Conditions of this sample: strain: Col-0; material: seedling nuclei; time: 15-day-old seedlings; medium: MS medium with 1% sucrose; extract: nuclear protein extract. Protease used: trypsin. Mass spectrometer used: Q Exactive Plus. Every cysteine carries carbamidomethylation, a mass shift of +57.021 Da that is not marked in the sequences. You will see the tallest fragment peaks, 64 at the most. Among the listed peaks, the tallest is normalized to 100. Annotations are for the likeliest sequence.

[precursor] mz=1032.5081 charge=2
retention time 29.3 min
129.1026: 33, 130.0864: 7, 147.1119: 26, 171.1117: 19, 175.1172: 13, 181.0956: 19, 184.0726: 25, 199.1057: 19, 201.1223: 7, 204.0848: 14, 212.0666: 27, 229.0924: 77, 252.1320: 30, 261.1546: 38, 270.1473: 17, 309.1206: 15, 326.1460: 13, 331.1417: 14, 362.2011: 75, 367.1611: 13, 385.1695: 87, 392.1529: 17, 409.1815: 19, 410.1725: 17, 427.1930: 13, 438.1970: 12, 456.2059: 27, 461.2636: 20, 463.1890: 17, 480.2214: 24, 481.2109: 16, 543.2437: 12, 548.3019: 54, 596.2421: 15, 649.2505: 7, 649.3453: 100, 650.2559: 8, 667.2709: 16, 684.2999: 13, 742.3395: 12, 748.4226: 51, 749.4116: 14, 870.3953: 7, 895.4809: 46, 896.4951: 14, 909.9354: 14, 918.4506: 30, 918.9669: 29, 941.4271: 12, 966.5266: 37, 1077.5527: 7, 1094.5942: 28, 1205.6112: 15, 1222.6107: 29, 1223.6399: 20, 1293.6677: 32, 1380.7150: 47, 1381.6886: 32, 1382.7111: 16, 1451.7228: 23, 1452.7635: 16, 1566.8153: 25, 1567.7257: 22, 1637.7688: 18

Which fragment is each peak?
147.1119 (y1 +K); 261.1546 (y2 +N); 362.2011 (y3 +T); 461.2636 (y4 +V); 548.3019 (y5 +S); 649.3453 (y6 +T); 748.4226 (y7 +V); 895.4809 (y8 +F); 966.5266 (y9 +A); 1094.5942 (y10 +Q); 1293.6677 (y12 +AQ); 1380.7150 (y13 +S); 1451.7228 (y14 +A); 918.4506 (y18(2+)); 229.0924 (b2 +NN); 326.1460 (b3 +P); 427.1930 (b4 +T); 684.2999 (b7 +ADA); 129.1026 (y1-H2O); 130.0864 (y1-NH3); 1077.5527 (y10-NH3); 1205.6112 (y11-NH3); 909.9354 (y18-NH3(2+)); 212.0666 (b2-NH3); 309.1206 (b3-NH3); 409.1815 (b4-H2O); 410.1725 (b4-NH3); 480.2214 (b5-H2O); 481.2109 (b5-NH3); 596.2421 (b6-NH3); 667.2709 (b7-NH3); 171.1117 (int(PT-CO)); 181.0956 (int(PT-H2O)); 199.1057 (int(PT)); 201.1223 (int(VT)); 385.1695 (int(PTAD)); 456.2059 (int(PTADA))

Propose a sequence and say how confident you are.
  NNPTADASAQQAFVTSVTNK - 0.99

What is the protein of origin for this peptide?
GDSL esterase/lipase 22 (GLL22, Q1H583), residues 169 to 188 (other genes whose proteins hold it: 3).

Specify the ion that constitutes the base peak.
That's y6 at m/z 649.3453, in other words the last 6 residues (TSVTNK), charge 1+.